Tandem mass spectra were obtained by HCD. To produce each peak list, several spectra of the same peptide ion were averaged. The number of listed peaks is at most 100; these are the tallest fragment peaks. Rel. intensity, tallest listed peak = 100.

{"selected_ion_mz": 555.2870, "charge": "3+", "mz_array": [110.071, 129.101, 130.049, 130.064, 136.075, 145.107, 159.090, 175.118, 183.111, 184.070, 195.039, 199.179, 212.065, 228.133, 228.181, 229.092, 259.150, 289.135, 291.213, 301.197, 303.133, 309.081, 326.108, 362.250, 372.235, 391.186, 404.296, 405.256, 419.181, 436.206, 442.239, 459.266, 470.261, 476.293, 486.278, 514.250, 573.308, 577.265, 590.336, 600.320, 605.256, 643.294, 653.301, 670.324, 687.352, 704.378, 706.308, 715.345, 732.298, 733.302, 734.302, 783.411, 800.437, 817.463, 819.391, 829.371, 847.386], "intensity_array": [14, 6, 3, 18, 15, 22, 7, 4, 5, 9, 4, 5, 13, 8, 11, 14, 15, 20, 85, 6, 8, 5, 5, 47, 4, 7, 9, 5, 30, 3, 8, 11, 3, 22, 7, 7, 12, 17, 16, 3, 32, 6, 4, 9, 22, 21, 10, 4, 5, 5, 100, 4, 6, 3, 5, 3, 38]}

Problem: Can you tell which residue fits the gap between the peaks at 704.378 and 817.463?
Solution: The distance between the peaks is 113.085, which fits the residue mass of leucine or isoleucine (L/I), 113.084.

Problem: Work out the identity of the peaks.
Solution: 734.302: b4, 291.213: y1, 362.250: y2, 847.386: b5, 605.256: b3, 419.181: b2, 687.352: y5-NH3, 145.107: whole tag, 476.293: y3, 704.378: y5, 577.265: a3, 590.336: y4, 259.150: b1, 229.092: internal NN, 573.308: y4-NH3, 459.266: y3-NH3, 706.308: a4, 228.133: internal LN, 159.090: imm W, 391.186: a2, 800.437: y6-NH3, 819.391: a5, 470.261: internal ELLN, 829.371: b5-H2O, 817.463: y6

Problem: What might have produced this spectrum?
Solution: (+144.10)-NC(+57.02)WELLNNNAK(+144.10)
P(correct): 99%